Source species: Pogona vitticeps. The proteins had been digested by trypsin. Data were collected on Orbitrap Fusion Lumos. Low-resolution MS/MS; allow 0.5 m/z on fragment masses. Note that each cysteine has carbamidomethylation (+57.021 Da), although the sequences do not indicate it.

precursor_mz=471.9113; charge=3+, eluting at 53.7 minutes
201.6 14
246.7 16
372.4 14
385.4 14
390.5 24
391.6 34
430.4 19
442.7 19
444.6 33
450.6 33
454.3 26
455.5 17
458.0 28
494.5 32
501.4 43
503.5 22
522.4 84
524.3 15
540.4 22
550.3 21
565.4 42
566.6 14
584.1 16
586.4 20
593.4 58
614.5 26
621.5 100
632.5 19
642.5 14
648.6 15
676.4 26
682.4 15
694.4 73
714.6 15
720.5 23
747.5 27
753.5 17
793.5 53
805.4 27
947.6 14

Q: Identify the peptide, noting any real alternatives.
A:
* RFSMVVEDGFVK [99%]

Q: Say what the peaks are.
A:
y4 450.6
y5 565.4
y6 694.4
y7 793.5
b4 522.4
b5 621.5
b6 720.5
y6-H2O 676.4
b8-NH3 947.6
a5 593.4

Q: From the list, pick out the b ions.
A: b4, b5 and b6.

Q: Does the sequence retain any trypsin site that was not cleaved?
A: 1 (after R1).

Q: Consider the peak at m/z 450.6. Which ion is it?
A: The ion y4 accounts for m/z 450.6: the last 4 residues (GFVK), charge 1+.